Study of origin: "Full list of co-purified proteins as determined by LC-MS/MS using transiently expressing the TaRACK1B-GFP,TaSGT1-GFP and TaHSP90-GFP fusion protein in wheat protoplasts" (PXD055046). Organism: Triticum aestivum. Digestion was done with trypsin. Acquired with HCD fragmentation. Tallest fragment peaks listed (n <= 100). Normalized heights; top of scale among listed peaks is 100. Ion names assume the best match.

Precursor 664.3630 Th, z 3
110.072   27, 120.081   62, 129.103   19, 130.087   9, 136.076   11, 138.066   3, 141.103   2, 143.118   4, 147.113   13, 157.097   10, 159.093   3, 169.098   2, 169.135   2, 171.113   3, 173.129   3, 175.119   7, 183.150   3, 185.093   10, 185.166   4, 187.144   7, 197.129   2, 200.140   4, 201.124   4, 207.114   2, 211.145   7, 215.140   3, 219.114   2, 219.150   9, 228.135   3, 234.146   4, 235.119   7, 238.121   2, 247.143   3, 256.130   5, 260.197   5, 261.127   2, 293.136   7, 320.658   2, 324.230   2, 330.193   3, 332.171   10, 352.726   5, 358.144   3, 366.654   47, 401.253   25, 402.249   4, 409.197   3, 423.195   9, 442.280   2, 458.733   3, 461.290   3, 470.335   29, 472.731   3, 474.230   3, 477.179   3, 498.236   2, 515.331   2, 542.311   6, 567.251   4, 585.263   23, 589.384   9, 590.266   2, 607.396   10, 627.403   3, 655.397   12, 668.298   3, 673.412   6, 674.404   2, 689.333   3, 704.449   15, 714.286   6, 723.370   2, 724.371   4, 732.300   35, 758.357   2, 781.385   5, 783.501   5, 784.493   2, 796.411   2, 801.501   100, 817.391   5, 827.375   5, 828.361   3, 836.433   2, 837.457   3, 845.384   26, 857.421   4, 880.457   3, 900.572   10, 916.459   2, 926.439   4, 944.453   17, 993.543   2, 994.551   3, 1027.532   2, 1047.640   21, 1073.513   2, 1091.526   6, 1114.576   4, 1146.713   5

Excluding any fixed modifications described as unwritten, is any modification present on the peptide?
Yes. Present: oxidation on M8.

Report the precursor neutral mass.
1990.067 Da [(m/z − 1.00728) × 3].

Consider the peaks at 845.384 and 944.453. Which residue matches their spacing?
The gap amounts to 99.069; the matching residue is valine (V) at residue mass 99.068.

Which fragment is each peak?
{"147.113": "y1", "260.197": "y2", "187.144": "y3(2+)", "470.335": "y4", "607.396": "y5", "704.449": "y6", "352.726": "y6(2+)", "801.501": "y7", "401.253": "y7(2+)", "900.572": "y8", "1047.640": "y9", "1146.713": "y10", "185.093": "b2", "256.130": "b3", "585.263": "b7", "732.300": "b8", "845.384": "b9", "944.453": "b10", "1091.526": "b11", "129.103": "y1-H2O", "130.087": "y1-NH3", "238.121": "b3-H2O", "567.251": "b7-H2O", "668.298": "b8-CH4SO", "714.286": "b8-H2O", "781.385": "b9-CH4SO", "827.375": "b9-H2O", "828.361": "b9-NH3", "880.457": "b10-CH4SO", "926.439": "b10-H2O", "1073.513": "b11-H2O", "157.097": "a2", "228.135": "a3", "817.391": "a9", "916.459": "a10", "141.103": "PA-CO internal", "169.098": "PA internal", "169.135": "VP-CO internal", "183.150": "PL-CO internal", "197.129": "VP internal", "211.145": "PL internal", "219.150": "VF-CO internal", "235.119": "PH internal", "247.143": "VF internal", "261.127": "M(+15.99)L internal", "324.230": "PLI internal", "332.171": "PPH internal", "461.290": "HPLI internal", "498.236": "PASGGQ internal", "542.311": "PPHPL internal", "655.397": "PPHPLI internal", "110.072": "immonium H", "120.081": "immonium F"}

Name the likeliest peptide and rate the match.
SPASGGQM(+15.99)LVFVPPHPLIK 0.85 / PSASGGQM(+15.99)LVFVPPHPLIK 0.10

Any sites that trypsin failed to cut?
The peptide contains none.